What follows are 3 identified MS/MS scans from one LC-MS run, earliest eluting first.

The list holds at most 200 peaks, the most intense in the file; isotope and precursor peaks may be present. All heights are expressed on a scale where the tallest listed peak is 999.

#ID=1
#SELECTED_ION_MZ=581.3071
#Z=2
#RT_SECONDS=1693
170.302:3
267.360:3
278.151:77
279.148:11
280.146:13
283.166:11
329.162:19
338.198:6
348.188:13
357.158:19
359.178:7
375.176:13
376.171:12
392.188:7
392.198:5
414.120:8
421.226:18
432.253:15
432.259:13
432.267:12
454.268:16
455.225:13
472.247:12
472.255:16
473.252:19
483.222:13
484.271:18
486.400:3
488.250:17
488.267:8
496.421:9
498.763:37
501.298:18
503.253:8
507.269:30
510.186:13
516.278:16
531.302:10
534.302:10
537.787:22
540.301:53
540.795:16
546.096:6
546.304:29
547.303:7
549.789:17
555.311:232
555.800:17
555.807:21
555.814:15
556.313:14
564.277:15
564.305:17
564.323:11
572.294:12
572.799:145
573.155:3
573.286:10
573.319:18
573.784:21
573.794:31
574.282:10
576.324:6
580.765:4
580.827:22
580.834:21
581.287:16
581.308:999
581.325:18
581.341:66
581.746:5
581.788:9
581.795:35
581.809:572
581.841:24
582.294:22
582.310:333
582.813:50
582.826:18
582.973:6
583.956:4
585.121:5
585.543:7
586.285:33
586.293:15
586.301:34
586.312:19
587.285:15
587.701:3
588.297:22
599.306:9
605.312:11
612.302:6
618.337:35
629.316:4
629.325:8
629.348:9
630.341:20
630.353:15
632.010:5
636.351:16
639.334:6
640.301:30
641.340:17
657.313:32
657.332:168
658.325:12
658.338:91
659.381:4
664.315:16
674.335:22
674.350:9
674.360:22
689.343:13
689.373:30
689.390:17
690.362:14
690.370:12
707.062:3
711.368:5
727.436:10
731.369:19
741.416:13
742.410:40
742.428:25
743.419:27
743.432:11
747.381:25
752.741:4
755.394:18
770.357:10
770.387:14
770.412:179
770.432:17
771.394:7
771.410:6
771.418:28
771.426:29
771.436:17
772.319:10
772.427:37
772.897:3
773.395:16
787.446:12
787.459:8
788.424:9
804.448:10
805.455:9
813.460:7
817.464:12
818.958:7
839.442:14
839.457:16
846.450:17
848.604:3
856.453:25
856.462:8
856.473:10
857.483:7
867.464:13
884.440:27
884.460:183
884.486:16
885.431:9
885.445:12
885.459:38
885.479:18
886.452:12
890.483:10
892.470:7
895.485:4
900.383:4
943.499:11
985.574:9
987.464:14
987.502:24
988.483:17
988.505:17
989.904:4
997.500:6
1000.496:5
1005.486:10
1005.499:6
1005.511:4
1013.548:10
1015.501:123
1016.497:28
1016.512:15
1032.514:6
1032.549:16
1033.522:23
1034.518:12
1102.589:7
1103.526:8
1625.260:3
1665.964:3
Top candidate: RDSLNALNMK
Reliability: 0.99
Could also be: n/a
Mass error: +2.1 ppm
Bonds covered: 8 of 9
Source protein: Large ribosomal subunit protein uL11 (rpl11, A0ABY6HYH7)
Position in protein: 112-121
Residues the ladder does not order: S3-L4
Ions assigned:
278.15,y2+
392.20,y3+
576.32,y5+
690.36,y6+
890.48,y8+
1005.51,y9+
503.25,y9++
472.26,b4+
586.29,b5+
657.33,b6+
770.41,b7+
884.46,b8+
1015.50,b9+
375.18,y3-NH3+
488.25,y4-NH3+
280.15,y5-NH3++
987.50,y9-H2O+
988.48,y9-NH3+
455.23,b4-NH3+
640.30,b6-NH3+
997.50,b9-H2O+
856.46,a8+
572.29,precursor-H2O++
572.80,precursor-NH3++
581.31,precursor++
359.18,internal LNM
658.34,b6+ iso1
771.41,b7+ iso1
988.51,y9-H2O+ iso1
1016.50,b9+ iso1
1016.51,b9+ iso1

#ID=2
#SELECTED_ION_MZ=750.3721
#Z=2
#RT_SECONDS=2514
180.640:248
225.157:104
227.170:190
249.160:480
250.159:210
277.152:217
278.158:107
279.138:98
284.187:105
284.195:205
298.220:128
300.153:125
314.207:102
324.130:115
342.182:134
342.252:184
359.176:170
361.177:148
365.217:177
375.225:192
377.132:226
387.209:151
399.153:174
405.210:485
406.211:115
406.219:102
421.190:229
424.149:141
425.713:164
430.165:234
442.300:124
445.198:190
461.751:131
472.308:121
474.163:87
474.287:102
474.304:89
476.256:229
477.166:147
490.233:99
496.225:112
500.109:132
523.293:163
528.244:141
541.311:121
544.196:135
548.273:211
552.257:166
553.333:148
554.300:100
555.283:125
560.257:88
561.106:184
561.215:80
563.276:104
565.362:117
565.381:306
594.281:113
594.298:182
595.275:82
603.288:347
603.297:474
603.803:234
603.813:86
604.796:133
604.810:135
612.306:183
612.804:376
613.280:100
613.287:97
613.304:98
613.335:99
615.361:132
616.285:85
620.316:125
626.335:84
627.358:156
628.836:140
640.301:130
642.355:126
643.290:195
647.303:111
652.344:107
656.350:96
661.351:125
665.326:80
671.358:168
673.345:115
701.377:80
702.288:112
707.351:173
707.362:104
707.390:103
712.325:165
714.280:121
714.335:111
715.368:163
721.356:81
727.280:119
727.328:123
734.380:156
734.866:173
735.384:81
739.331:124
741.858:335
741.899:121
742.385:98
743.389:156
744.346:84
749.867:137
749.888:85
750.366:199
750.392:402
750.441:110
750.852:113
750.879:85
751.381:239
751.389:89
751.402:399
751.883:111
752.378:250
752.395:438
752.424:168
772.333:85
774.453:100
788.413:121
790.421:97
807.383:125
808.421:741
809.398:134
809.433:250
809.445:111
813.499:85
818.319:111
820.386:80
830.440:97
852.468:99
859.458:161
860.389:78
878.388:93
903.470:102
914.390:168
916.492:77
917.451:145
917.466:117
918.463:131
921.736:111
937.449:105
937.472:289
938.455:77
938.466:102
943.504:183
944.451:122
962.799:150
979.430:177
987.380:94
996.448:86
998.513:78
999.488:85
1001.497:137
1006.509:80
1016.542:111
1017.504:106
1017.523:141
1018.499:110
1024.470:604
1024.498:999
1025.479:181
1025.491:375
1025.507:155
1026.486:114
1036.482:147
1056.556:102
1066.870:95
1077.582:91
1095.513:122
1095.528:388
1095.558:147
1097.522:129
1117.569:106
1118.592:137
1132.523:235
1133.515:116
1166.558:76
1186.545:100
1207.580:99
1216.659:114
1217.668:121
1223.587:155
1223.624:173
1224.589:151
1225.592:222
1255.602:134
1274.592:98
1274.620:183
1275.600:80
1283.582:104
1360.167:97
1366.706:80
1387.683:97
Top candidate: YLQASETLNDFAK
Reliability: 0.99
Could also be: n/a
Mass error: -0.5 ppm
Bonds covered: 8 of 12
Source protein: Cell division protein C (NEF87_001466, A0ABY6HRJ4)
Position in protein: 45-57
Residues the ladder does not order: Y1-L2, N9-D10, F11-K13
Ions assigned:
365.22,y3+
594.30,y5+
707.36,y6+
808.42,y7+
937.47,y8+
1024.50,y9+
1095.53,y10+
548.27,y10++
1223.59,y11+
612.31,y11++
277.15,b2+
405.21,b3+
476.26,b4+
563.28,b5+
790.42,y7-H2O+
603.30,y11-H2O++
387.21,b3-H2O+
249.16,a2+
741.86,precursor-NH3++
490.23,internal LNDF
406.21,b3+ iso1
603.80,y11-H2O++ iso1
1025.51,y9+ iso1
1224.59,y11+ iso1
1225.59,y11+ iso2

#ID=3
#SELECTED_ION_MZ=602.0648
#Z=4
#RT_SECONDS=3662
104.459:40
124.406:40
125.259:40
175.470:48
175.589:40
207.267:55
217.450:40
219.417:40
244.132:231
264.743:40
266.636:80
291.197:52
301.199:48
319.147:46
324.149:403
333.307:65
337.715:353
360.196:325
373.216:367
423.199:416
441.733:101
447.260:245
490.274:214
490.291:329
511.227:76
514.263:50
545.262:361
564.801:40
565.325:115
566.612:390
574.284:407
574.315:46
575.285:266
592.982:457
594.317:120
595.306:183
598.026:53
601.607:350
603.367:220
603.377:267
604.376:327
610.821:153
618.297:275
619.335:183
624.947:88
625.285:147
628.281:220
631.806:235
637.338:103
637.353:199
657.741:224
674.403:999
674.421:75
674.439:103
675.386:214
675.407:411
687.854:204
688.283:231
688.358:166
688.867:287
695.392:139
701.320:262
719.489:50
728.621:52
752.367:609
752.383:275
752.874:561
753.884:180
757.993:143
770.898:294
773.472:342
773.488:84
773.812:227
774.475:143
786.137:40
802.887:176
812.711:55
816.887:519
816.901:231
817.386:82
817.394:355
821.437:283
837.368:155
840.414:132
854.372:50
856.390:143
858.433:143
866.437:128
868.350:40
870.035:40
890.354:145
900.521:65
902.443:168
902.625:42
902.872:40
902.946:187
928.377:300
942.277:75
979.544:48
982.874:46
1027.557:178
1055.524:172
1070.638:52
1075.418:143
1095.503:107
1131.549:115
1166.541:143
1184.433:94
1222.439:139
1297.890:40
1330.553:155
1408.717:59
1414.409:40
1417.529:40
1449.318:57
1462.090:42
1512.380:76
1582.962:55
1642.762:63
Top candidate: WHVTIPFHEINEEVALLETK
Reliability: 0.90
Could also be: n/a
Mass error: -5.2 ppm
Bonds covered: 8 of 19
Source protein: Uncharacterized protein (NEF87_004662, A0ABY6HXX8)
Position in protein: 264-283
Residues the ladder does not order: W1-H2, V3-I5, P6-E9, I10-N11, A15-L16, L17-K20
Ions assigned:
490.29,y4+
674.40,y6+
773.47,y7+
324.15,b2+
637.35,b5+
574.28,b9++
687.85,b11++
752.37,b12++
816.89,b13++
866.44,b14++
564.80,y10-NH3++
619.34,b5-H2O+
511.23,internal PFHE
688.36,b11++ iso1
752.87,b12++ iso1
774.48,y7+ iso1
817.39,b13++ iso1
817.39,b13++ iso1

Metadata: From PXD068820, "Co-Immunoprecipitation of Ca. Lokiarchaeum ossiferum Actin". Sample: Candidatus Lokiarchaeum ossiferum. Mild formaldehyde crosslinking, detergent lysis, anti-Lokiactin or IgG magnetic-bead IP; on-bead LysC/trypsin digestion, C18 StageTips; nanoLC (Aurora C18, 60 min gradient) on timsTOF HT in DDA-PASEF mode; FragPipe label-free quantification. Experimental condition: material: formaldehyde-crosslinked cell lysate; treatment: IgG beads (control); extract: immunoprecipitation, on-bead digest. Proteins were proteolysed with trypsin. Data were collected on timsTOF HT.